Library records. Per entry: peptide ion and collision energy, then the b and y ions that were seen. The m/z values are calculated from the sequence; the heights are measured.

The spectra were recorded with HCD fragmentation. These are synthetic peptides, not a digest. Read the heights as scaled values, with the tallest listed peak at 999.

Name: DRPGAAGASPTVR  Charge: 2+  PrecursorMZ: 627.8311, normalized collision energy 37
175.119 Th, 255 [y1]
272.135 Th, 232 [b2]
274.187 Th, 23 [y2]
313.156 Th, 5 [b7^2+]
348.675 Th, 14 [b8^2+]
369.188 Th, 4 [b3]
375.235 Th, 4 [y3]
392.191 Th, 18 [b9^2+]
426.210 Th, 6 [b4]
440.717 Th, 5 [b10^2+]
472.288 Th, 45 [y4]
491.241 Th, 14 [b11^2+]
492.267 Th, 155 [y11^2+]
497.247 Th, 11 [b5]
559.320 Th, 40 [y5]
568.284 Th, 13 [b6]
570.318 Th, 999 [y12^2+]
625.305 Th, 19 [b7]
630.357 Th, 31 [y6]
687.378 Th, 133 [y7]
696.342 Th, 47 [b8]
758.416 Th, 118 [y8]
783.374 Th, 145 [b9]
829.453 Th, 57 [y9]
886.474 Th, 101 [y10]
981.475 Th, 68 [b11]
983.527 Th, 508 [y11]
1080.543 Th, 36 [b12]

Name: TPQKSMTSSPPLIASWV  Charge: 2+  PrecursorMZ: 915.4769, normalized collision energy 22
304.166 Th, 529 [y2]
391.198 Th, 161 [y3]
455.261 Th, 88 [b4]
462.235 Th, 164 [y4]
575.319 Th, 96 [y5]
628.321 Th, 213 [b12^2+]
673.334 Th, 111 [b6]
684.863 Th, 235 [b13^2+]
720.382 Th, 446 [b14^2+]
763.898 Th, 363 [b15^2+]
774.381 Th, 121 [b7]
856.937 Th, 307 [b16^2+]
861.413 Th, 63 [b8]
864.953 Th, 66 [y16^2+]
882.508 Th, 999 [y8]
948.445 Th, 902 [b9]
969.540 Th, 51 [y9]
1045.498 Th, 84 [b10]
1255.635 Th, 330 [b12]
1368.719 Th, 406 [b13]
1439.756 Th, 331 [b14]
1503.788 Th, 51 [y14]
1526.788 Th, 304 [b15]

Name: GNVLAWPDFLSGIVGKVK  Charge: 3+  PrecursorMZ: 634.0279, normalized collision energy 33
147.113 Th, 62 [y1]
172.072 Th, 708 [b2]
246.181 Th, 58 [y2]
271.140 Th, 403 [b3]
374.276 Th, 18 [y3]
384.224 Th, 47 [b4]
394.255 Th, 8 [y8^2+]
431.298 Th, 119 [y4]
450.797 Th, 8 [y9^2+]
455.261 Th, 41 [b5]
524.332 Th, 48 [y10^2+]
530.366 Th, 108 [y5]
581.845 Th, 25 [y11^2+]
630.372 Th, 999 [y12^2+]
643.450 Th, 30 [y6]
700.472 Th, 146 [y7]
723.411 Th, 363 [y13^2+]
758.930 Th, 65 [y14^2+]
787.504 Th, 328 [y8]
815.472 Th, 50 [y15^2+]
900.588 Th, 131 [y9]
1047.656 Th, 112 [y10]
1162.683 Th, 94 [y11]
1259.736 Th, 462 [y12]

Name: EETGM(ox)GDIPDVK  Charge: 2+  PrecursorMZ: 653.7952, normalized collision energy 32
147.113 Th, 168 [y1]
246.181 Th, 575 [y2]
259.092 Th, 164 [b2]
360.140 Th, 16 [b3]
361.208 Th, 70 [y3]
445.718 Th, 65 [y8^2+]
458.261 Th, 999 [y4]
474.229 Th, 17 [y9^2+]
524.753 Th, 41 [y10^2+]
564.197 Th, 8 [b5]
571.345 Th, 232 [y5]
621.218 Th, 2 [b6]
686.372 Th, 52 [y6]
736.245 Th, 17 [b7]
743.393 Th, 386 [y7]
849.329 Th, 9 [b8]
890.429 Th, 56 [y8]
947.450 Th, 102 [y9]
1048.498 Th, 74 [y10]
1177.541 Th, 2 [y11]

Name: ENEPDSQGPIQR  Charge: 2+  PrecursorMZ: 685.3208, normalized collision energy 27
175.119 Th, 84 [y1]
244.093 Th, 180 [b2]
303.178 Th, 143 [y2]
373.135 Th, 166 [b3]
393.217 Th, 3 [y7^2+]
416.262 Th, 12 [y3]
499.257 Th, 776 [y9^2+]
513.314 Th, 161 [y4]
563.778 Th, 62 [y10^2+]
570.336 Th, 538 [y5]
585.215 Th, 7 [b5]
620.799 Th, 10 [y11^2+]
672.247 Th, 16 [b6]
698.394 Th, 126 [y6]
785.426 Th, 190 [y7]
800.306 Th, 31 [b7]
857.327 Th, 13 [b8]
900.453 Th, 106 [y8]
997.506 Th, 999 [y9]
1067.464 Th, 9 [b10]
1126.549 Th, 85 [y10]
1195.523 Th, 7 [b11]

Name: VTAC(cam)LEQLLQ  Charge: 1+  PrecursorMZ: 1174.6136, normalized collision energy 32
147.076 Th, 321 [y1]
201.123 Th, 131 [b2]
260.160 Th, 385 [y2]
432.191 Th, 565 [b4]
501.303 Th, 199 [y4]
545.275 Th, 465 [b5]
674.318 Th, 520 [b6]
802.376 Th, 999 [b7]
915.460 Th, 816 [b8]
1028.544 Th, 92 [b9]